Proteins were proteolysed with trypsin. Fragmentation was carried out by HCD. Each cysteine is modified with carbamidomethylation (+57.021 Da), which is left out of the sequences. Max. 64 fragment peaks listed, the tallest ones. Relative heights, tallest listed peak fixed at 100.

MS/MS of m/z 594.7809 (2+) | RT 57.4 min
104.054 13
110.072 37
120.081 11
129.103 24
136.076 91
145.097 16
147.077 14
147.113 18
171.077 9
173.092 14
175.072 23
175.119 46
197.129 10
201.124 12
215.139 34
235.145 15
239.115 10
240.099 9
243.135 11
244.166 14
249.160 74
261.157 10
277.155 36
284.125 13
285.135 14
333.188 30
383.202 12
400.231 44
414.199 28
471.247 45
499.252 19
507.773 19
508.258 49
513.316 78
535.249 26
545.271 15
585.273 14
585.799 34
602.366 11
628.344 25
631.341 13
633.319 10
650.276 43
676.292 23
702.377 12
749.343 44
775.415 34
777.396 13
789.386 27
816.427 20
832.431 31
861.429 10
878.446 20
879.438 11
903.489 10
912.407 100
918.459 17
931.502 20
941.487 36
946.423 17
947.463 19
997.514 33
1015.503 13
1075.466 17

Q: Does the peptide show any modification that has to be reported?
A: No, none.

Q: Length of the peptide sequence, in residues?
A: Residues: 10.

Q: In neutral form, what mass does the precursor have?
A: A neutral mass of 1187.547 Da follows from (m/z − 1.00728) × 2.

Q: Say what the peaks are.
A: {"y1": 175.12, "y3": 333.19, "y5": 535.25, "y6": 650.28, "y7": 749.34, "y8": 912.41, "y9": 1075.47, "b2": 277.16, "a2": 249.16, "imm. Y": 136.08}

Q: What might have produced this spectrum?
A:
1. IYYVDSDGTR (confidence 99%)

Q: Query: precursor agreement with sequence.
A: The error is +1.2 ppm, given a calculated m/z of 594.7802.

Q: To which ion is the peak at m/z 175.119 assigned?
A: m/z 175.119 corresponds to y1, i.e. the last residue (R), charge 1+.

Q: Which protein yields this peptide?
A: Proteasome subunit beta (PRE2, Q59Z65, Candida albicans), residues 185 to 194.